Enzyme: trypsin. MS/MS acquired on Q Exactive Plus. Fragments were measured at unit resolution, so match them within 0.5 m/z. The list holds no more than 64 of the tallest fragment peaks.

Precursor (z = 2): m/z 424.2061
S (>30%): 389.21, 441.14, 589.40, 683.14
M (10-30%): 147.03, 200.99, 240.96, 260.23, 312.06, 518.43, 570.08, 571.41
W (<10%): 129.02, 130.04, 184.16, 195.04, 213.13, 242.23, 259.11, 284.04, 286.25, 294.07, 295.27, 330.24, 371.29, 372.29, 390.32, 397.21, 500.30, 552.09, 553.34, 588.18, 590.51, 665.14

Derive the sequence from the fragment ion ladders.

At charge 2+, a precursor m/z of 424.2061 gives a neutral mass of 846.398 Da.

From a start of water plus a proton (19.018), the y ions read from the C-terminal end:
y1 147.03: +128.01 = K/Q
y2 260.23: +113.20 = L/I
y3 389.21: +128.98 = E
y4 518.43: +129.22 = E
y5 589.40: +70.97 = A
End of the y ladder to MH+: 258.00 = tentatively E + E

With a proton (1.007) as the starting point, the b ladder from the N-terminus reads:
b2 259.11: +258.10 = tentatively E + E
b3 330.24: +71.13 = A
b5 588.18: +257.94 = tentatively E + E
Gap between the last b ion and the whole peptide (MH+, less water): 241.21 = a gap, perhaps K/Q + L/I

Partial sequence: {258.10}AEEL(K/Q). Mass does not tell L from I, so L stands for either.

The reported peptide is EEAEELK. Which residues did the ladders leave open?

EE weighs 258.085, for the gap of 258.10.
Calculated mass 846.397 Da; observed 846.398 Da.

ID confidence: 0.99
Peak identities:
y3: 389.21
b4-H2O: 441.14
y5: 589.40
y4: 518.43
y2: 260.23
b3-H2O: 312.06
b2-H2O: 240.96
b5-H2O: 570.08
y1: 147.03
y5-H2O: 571.41
y4-H2O: 500.30
y3-H2O: 371.29
b2: 259.11
b3: 330.24
y5++: 295.27
y1-NH3: 130.04
b5: 588.18
y5 M+1: 590.51
y3 M+1: 390.32